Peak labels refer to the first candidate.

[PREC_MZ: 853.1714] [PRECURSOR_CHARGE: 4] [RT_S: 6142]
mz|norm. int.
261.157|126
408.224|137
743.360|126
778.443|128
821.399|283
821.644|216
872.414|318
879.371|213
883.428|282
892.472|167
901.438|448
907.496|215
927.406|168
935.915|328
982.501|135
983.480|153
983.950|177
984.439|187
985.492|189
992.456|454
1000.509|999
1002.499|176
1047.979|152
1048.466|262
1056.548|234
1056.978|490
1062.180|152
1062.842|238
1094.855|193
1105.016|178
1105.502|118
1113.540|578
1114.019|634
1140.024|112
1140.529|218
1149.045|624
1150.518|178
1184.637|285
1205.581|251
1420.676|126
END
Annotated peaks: 261.157 (y2); 408.224 (y3); 778.443 (y7); 907.496 (y8); 879.371 (y15²⁺); 935.915 (y16²⁺); 992.456 (y17²⁺); 1056.978 (y18²⁺); 1113.540 (y19²⁺); 1149.045 (y20²⁺); 1205.581 (y21²⁺); 743.360 (b7); 901.438 (b9); 1000.509 (b10); 1184.637 (b12); 927.406 (y16-NH3²⁺); 983.950 (y17-NH3²⁺); 1047.979 (y18-H2O²⁺); 1048.466 (y18-NH3²⁺); 1105.016 (y19-NH3²⁺); 1140.024 (y20-H2O²⁺); 1140.529 (y20-NH3²⁺); 883.428 (b9-H2O); 982.501 (b10-H2O); 983.480 (b10-NH3)
ID: KPPTFGDASVIALELLNSGYEFDEGSIIFNK with a calcium ion in place of two protons (+37.947 Da) (unlocalised) (confidence 40%); other (confidence 60%)
Measured neutral mass: 3408.656 Da

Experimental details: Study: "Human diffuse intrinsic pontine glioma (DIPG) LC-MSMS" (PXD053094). Organism: Homo sapiens. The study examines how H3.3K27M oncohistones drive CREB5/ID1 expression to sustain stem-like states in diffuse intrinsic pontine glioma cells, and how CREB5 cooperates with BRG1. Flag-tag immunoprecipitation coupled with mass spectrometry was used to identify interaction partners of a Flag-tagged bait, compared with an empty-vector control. Proteins were digested with trypsin. Fragmentation was carried out by HCD, with Q Exactive HF as the instrument.